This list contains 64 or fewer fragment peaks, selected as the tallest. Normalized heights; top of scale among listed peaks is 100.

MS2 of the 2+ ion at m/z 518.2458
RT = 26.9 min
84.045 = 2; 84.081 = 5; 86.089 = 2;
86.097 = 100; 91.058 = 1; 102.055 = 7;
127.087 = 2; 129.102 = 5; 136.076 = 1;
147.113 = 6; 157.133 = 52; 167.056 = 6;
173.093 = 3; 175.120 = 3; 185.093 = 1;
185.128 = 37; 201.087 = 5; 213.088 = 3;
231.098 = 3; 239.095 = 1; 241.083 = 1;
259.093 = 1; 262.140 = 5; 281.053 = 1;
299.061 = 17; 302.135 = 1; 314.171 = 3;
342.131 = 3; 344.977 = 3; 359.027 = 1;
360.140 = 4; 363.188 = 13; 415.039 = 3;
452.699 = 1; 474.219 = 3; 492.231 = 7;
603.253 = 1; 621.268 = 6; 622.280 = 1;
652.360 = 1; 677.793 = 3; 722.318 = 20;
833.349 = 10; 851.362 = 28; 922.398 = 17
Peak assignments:
147.113  y1+
262.140  y2+
363.188  y3+
492.231  y4+
621.268  y5+
722.318  y6+
851.362  y7+
922.398  y8+
185.128  b2+
314.171  b3+
129.102  y1-H2O+
474.219  y4-H2O+
302.135  y5-H2O++
833.349  y7-H2O+
452.699  y8-H2O++
157.133  a2+
173.093  AE-CO internal
201.087  AE internal
213.088  ET-H2O internal
231.098  ET internal
241.083  EE-H2O internal
259.093  EE internal
342.131  ETE-H2O internal
360.140  ETE internal
84.045  E-H2O immonium
84.081  K-NH3 immonium
86.097  L/I immonium
102.055  E immonium
Leading candidate: LAETEETDK
Conf.: 0.99
Mods: none
Chemical formula: C42H70N10O20
Monoisotopic mass: 1034.4768 Da
Mass error: +0.3 ppm
Share of listed intensity explained: 87%
Protein: Transferrin receptor protein 1 (Tfrc, Q62351)
Location: 101-109
Organism: Mus musculus
Measured neutral mass: 1034.477 Da
Stretches of unproven order: none

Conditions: Taxon: Mus musculus. Experimental condition: strain: 4T1; tumor type: breast cancer; extract: membrane-enriched fraction. Digestion: trypsin. Which instrument and fragmentation? Q Exactive and HCD.